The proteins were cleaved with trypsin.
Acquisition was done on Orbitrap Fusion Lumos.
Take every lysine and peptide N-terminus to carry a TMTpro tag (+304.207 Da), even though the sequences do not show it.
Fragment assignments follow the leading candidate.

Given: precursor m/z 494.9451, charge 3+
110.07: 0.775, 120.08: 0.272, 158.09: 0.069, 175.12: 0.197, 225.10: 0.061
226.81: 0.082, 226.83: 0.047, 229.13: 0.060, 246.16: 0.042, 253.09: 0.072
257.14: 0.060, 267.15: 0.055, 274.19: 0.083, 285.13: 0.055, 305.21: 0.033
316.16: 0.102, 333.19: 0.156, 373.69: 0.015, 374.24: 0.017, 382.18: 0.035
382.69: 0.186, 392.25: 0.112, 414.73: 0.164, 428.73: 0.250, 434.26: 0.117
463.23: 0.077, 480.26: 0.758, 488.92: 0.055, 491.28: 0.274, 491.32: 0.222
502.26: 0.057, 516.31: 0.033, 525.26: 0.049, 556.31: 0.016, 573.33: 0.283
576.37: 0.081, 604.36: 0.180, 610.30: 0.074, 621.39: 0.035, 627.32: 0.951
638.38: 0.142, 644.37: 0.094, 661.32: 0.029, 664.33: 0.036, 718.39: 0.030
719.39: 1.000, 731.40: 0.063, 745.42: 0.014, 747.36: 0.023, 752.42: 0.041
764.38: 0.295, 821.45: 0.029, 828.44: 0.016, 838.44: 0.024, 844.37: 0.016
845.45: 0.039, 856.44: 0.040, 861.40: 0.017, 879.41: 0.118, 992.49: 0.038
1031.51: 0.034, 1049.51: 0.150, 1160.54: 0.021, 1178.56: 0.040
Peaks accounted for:
- y1 +R, 175.12
- y2 +V, 274.19
- y4 +LE, 516.31
- y5 +G, 573.33
- y6 +A, 644.37
- y7 +S, 731.40
- y8 +N, 845.45
- b1 +S, 392.25
- b2 +V, 491.32
- b3 +F, 638.38
- b4 +N, 752.42
- y1-NH3, 158.09
- y5-NH3, 556.31
- b5-H2O, 821.45
- F immonium, 120.08
- intact tag, 305.21
Candidate: SVFNSAGLEVR [high]
Modified residues: only the fixed ones | Monoisotopic mass: 1481.8163 Da | Share of listed intensity explained: 20% | Measured neutral mass: 1481.813 Da
Probable co-eluting peptide: EGLDHFFSAR, 3+, precursor 494.93. Ions: y2 246.16, y3 333.19, y4 480.26, b2 491.28, b3 604.36, y5 627.32, b4 719.39, y6 764.38, b5 856.44, y7 879.41, y8 992.49, y9 1049.51